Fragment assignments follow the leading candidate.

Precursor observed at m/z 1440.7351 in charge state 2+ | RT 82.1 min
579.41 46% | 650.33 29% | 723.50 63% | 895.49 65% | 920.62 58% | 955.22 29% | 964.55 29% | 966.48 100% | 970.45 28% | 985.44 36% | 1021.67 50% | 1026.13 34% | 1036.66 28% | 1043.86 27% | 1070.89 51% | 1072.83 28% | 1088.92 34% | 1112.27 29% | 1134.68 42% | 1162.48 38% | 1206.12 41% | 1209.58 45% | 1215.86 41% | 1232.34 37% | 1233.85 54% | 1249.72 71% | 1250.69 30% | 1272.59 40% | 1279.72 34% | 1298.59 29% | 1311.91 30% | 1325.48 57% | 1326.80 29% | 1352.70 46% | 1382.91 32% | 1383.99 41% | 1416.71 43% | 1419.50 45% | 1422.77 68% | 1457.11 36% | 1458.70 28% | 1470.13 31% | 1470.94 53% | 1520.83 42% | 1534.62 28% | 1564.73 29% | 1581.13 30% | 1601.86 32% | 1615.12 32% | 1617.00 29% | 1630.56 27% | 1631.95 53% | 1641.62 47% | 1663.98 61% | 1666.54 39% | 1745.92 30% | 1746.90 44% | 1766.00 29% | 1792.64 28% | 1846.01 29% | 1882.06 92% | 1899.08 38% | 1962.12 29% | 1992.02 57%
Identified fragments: y5 579.41 | y6 +A 650.33 | y9 +AQA 920.62 | y10 +T 1021.67 | y11 +L 1134.68 | y12 +D 1249.72 | y15 +GDV 1520.83 | b16 1631.95 | b17 +D 1746.90 | y20-H2O²⁺ 1043.86 | y12 iso1 1250.69
Best candidate: FATVAVSTLENNLGDVDLTAQAASAFVR
Confidence: 0.90
Could also be: none close
Modifications: none; Elemental formula: C126H202N34O43; Calculated monoisotopic mass: 2879.4665 Da; Error: -3.8 ppm; Bonds covered: 7 of 27; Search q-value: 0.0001; Order not shown by the fragments: F1-L13, G14-V16, A20-A22, S24-R28

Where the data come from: The sample comes from Cutibacterium granulosum DSM 20700. Proteolytic enzyme: trypsin. Spectra were acquired by CID fragmentation; the instrument was Orbitrap Fusion Lumos. Fragment masses are of low resolution, good to about 0.5 m/z.